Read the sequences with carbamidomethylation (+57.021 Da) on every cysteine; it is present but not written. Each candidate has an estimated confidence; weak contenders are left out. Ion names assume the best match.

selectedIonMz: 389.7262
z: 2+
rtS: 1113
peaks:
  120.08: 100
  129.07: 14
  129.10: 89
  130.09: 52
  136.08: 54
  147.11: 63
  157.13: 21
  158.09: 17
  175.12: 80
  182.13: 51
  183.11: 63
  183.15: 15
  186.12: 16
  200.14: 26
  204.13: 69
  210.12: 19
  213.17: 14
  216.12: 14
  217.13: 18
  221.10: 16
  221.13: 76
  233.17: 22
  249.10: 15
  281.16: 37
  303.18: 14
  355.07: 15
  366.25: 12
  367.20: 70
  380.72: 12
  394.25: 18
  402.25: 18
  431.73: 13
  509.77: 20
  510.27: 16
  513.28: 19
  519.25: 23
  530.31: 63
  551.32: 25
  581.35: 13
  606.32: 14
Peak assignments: 147.11 = y1; 204.13 = y2; 367.20 = y3; 551.32 = y5; 129.10 = y1-H2O; 130.09 = y1-NH3; 186.12 = y2-H2O; 210.12 = b2-H2O; 281.16 = b3-H2O; 394.25 = b4-H2O; 200.14 = a2; 380.72 = precursor-H2O++; 136.08 = imm Y
Candidate: QVAIYGK - 95%
Modified residues: none
Chemical formula: C36H59N9O10
Intensity explained: 41%
Bond coverage: 4 of 6
Residues whose order the peaks leave open: Q1-V2, A3-I4

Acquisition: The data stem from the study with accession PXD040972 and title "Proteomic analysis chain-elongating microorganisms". Recorded for this sample: organism: Clostridium kluyveri-dominated enrichment culture; material: cell pellet; medium: mineral medium. Protein digestion was performed with trypsin. Precursors were fragmented using HCD; instrument: Q Exactive.